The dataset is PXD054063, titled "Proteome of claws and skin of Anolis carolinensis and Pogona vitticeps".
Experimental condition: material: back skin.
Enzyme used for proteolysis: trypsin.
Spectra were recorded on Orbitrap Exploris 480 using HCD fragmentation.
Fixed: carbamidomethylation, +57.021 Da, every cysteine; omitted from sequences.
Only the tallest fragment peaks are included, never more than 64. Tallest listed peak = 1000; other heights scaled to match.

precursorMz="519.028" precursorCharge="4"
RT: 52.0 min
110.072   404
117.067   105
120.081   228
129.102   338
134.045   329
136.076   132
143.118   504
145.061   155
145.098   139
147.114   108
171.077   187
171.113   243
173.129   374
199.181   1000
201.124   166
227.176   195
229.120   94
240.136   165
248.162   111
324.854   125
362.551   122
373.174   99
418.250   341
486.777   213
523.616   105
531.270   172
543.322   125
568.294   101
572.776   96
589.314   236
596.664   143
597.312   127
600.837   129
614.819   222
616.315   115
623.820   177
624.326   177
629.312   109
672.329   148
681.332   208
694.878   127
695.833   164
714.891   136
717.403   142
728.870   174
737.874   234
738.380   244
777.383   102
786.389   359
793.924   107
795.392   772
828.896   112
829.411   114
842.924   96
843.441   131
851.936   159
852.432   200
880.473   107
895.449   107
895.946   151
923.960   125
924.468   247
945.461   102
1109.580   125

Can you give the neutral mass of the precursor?
Neutral mass = 4 × (m/z − 1.00728) = 2072.083 Da.

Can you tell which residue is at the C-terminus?
K = lysine.

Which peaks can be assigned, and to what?
ion	m/z
imm(H)	110.072
internal GS-CO	117.067
imm(F)	120.081
y1-H2O	129.102
imm(Y)	136.076
internal LG-CO	143.118
internal GS	145.061
y1	147.114
internal LG	171.113
internal SI-CO	173.129
a2	199.181
internal SI	201.124
b2	227.176
internal ID	229.120
y2	248.162
internal GSID	373.174
y14 3+	568.294
y5	589.314
b11 2+	597.312
y10-H2O 2+	614.819
y16 3+	616.315
y10 2+	623.820
y10 2+ isotope	624.326
y11-H2O 2+	672.329
y11 2+	681.332
y6	717.403
y12-H2O 2+	728.870
y12 2+	737.874
y12 2+ isotope	738.380
y13-H2O 2+	786.389
y13 2+	795.392
y14-H2O 2+	842.924
y14 2+	851.936
y14 2+ isotope	852.432
y7	880.473
y15 2+	895.449
y15 2+ isotope	895.946
y16 2+	923.960
y16 2+ isotope	924.468
y9	1109.580

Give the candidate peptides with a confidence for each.
LLGSIDIDHTQYKFGHTK
Estimated probability: 99%
Close rivals: none close

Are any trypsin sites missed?
1 missed: after K13.